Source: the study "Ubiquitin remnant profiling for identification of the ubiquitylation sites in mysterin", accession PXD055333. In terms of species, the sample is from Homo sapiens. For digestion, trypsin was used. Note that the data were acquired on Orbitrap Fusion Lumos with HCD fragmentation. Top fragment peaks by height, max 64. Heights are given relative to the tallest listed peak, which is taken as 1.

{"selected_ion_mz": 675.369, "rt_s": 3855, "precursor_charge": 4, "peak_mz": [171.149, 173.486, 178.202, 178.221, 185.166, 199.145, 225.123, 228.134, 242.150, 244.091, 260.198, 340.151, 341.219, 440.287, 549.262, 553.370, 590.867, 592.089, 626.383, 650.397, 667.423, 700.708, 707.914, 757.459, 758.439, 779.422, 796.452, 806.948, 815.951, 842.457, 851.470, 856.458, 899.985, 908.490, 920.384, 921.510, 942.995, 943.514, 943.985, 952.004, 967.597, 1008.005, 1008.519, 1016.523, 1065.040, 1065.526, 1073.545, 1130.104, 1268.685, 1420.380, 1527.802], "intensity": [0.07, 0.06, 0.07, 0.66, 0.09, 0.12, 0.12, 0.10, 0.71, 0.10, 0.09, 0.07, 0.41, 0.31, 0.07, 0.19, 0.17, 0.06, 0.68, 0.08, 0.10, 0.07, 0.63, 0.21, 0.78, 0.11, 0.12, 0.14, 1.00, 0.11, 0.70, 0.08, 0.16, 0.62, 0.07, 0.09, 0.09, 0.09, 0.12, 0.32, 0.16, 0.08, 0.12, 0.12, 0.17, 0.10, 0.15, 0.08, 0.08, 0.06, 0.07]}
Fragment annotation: 171.149 internal VV-CO; 199.145 internal VV; 225.123 b2-NH3; 228.134 internal QV; 242.150 b2; 244.091 internal NE; 260.198 y2; 341.219 b3; 440.287 b4; 553.370 b5; 590.867 y10^2+; 626.383 y11^2+; 650.397 b6-NH3; 667.423 b6; 707.914 y12^2+; 757.459 y6; 758.439 y13^2+; 779.422 b7-NH3; 796.452 b7; 806.948 y14-H2O^2+; 815.951 y14^2+; 842.457 y15-H2O^2+; 851.470 y15^2+; 899.985 y16-NH3^2+; 908.490 y16^2+; 942.995 y17-H2O^2+; 952.004 y17^2+; 967.597 y8; 1008.005 y18-NH3^2+; 1016.523 y18^2+; 1065.040 y19-NH3^2+; 1073.545 y19^2+; 1130.104 y20^2+
Call: LQVVLNESNADTYAGRPLPSK[GG]AIK (prob. 80%); else LQVVLNESNADTYAGRPLPSKAIK[GG] (prob. 20%)
The fragments leave the site open.
Protein's organism: Homo sapiens